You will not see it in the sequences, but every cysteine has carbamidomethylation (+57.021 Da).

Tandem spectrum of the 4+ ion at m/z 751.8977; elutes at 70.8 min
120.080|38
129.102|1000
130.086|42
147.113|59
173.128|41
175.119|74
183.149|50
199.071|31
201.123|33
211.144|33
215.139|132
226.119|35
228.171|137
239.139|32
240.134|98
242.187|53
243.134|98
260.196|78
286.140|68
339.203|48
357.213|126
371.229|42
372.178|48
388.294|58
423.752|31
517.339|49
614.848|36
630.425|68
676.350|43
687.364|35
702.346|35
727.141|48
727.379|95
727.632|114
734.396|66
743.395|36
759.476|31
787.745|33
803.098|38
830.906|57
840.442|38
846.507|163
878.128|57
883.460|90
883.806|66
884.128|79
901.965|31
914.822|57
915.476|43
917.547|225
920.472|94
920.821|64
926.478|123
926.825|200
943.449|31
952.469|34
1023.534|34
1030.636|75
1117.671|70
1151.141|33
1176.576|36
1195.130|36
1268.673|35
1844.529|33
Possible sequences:
#1 VKELESSEDRLDKTEQSLASELEKLK [90%]
PTMs: none
Intensity explained: 52%
Bond coverage: 10 of 25
Organism: Homo sapiens
Observed mass: 3003.562 Da
Residues the ladder does not order: V1-K2, L4-L18
Fragment matches: y1-H2O = 129.102, y8 = 917.547, y7 = 846.507, b2 = 228.171, b3 = 357.213, y24^3+ = 926.478, y23^3+ = 883.460, y2 = 260.196, y5 = 630.425, y1 = 147.113, y3 = 388.294, y2-H2O = 242.187, y4 = 517.339, int(ELE) = 372.178, b3-H2O = 339.203, y1-NH3 = 130.086, y6-H2O^2+ = 371.229, y21-NH3^2+ = 1195.130, y11-NH3^2+ = 614.848, b11-H2O = 1268.673, b2-NH3 = 211.144, y6 = 759.476, y7^2+ = 423.752

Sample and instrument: Sample source (organism): Homo sapiens. Conditions of this sample: clinical group: histologically normal; time: fetal; material: gut; extract: basic reversed-phase peptide fractionation; method: basic reversed-phase fractionation, LTQ Orbitrap Elite; fraction: 05. Proteolysis: trypsin. Fragmentation by HCD.